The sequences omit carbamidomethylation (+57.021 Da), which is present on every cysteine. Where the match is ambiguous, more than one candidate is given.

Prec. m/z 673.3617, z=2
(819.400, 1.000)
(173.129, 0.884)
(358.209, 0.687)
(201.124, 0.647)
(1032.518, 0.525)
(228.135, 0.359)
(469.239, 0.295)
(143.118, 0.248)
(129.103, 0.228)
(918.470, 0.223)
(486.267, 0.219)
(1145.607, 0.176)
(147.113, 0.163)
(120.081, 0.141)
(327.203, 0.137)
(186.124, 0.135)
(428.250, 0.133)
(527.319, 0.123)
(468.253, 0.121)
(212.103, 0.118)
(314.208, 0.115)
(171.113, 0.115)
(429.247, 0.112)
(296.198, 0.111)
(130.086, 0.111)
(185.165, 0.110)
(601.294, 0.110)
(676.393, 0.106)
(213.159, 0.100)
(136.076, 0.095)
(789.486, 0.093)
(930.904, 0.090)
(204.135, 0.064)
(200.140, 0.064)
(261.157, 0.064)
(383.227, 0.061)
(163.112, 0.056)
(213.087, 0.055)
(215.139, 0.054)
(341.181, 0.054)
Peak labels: y1 147.113, y2 261.157, y3 358.209, y4 486.267, y5 601.294, y7 819.400, y8 918.470, y9 1032.518, y10 1145.607, b2 201.124, b3 314.208, b4 428.250, b5 527.319, y1-H2O 129.103, y1-NH3 130.086, y3-NH3 341.181, y4-NH3 469.239, b3-H2O 296.198, a2 173.129, int(LN-CO) 200.140, int(PN) 212.103, int(LN) 228.135, int(LNV) 327.203, F immonium 120.081
Putative peptide: SLLNVFADQPNK
Conf.: 0.99
Lower-ranked matches: none close
Modifications: none
Elemental formula: C60H96N16O19
Calculated monoisotopic mass: 1344.7038 Da
Precursor mass error: +3.8 ppm
Intensity explained: 81%
Protein match: AMSH-like protease (STAMBPL1, Q96FJ0)
Residues: 221-232
Measured neutral mass: 1344.709 Da
Residues the ladder does not order: S1-L2, F6-A7

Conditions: Sample species: Homo sapiens. Fragmented by HCD.